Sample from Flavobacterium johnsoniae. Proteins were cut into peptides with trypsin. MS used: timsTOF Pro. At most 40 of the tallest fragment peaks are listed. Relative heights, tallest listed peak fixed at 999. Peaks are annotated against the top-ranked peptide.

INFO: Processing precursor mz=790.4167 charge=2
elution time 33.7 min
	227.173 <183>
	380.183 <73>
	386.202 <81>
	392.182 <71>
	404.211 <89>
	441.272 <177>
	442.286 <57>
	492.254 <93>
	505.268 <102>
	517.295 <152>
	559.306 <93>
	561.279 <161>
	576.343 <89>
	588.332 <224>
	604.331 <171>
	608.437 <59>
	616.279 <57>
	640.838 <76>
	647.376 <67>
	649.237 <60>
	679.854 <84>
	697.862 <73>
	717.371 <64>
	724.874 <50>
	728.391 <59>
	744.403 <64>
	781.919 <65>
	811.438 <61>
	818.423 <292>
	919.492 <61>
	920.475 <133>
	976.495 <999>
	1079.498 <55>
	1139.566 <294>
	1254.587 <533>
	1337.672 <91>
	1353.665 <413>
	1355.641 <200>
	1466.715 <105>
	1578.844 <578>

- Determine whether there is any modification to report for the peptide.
  No, none.

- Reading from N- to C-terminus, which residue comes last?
  Lysine, symbol K.

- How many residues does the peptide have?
  The peptide is 14 residues long.

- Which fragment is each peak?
  * 404.211 = y3 +EQK
* 517.295 = y4 +L
* 588.332 = y5 +A
* 717.371 = y6 +E
* 818.423 = y7 +T
* 976.495 = y9 +GT
* 1139.566 = y10 +Y
* 1254.587 = y11 +D
* 1353.665 = y12 +V
* 1466.715 = y13 +I
* 227.173 = b2 +II
* 441.272 = b4 +VD
* 604.331 = b5 +Y
* 386.202 = y3-H2O
* 561.279 = y10-H2O++
* 724.874 = y13-H2O++
* 744.403 = b7-H2O

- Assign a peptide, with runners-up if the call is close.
  IIVDYGTTEALEQK, probability 0.99